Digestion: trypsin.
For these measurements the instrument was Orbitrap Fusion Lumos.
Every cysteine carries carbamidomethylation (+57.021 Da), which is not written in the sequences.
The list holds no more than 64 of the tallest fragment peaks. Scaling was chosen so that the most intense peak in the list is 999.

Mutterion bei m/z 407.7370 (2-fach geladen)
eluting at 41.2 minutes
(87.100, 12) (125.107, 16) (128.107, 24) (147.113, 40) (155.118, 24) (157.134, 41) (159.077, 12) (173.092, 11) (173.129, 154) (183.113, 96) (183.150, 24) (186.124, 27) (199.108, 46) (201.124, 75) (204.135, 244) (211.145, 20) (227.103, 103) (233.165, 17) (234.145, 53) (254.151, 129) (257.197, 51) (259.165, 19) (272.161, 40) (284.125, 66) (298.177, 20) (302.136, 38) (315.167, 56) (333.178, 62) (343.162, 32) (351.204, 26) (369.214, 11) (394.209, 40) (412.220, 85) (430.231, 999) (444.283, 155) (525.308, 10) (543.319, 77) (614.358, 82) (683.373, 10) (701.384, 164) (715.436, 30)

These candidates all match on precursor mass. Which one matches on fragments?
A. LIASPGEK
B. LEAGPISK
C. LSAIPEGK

C, sequence LSAIPEGK. The b and y ion matches total 4 for A, 4 for B and 9 for C.

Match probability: 99%
Peak labels:
y1: 147.113
y2: 204.135
y3: 333.178
y4: 430.231
y5: 543.319
y6: 614.358
y7: 701.384
b2: 201.124
b3: 272.161
y2-18: 186.124
y3-18: 315.167
y4-18: 412.220
y5-18: 525.308
y7-18: 683.373
b2-18: 183.113
b3-18: 254.151
a2: 173.129
int. SA: 159.077
int. IP-28: 183.150
int. PE-28: 199.108
int. IP: 211.145
int. PE: 227.103
int. PEG: 284.125
int. SAIP: 369.214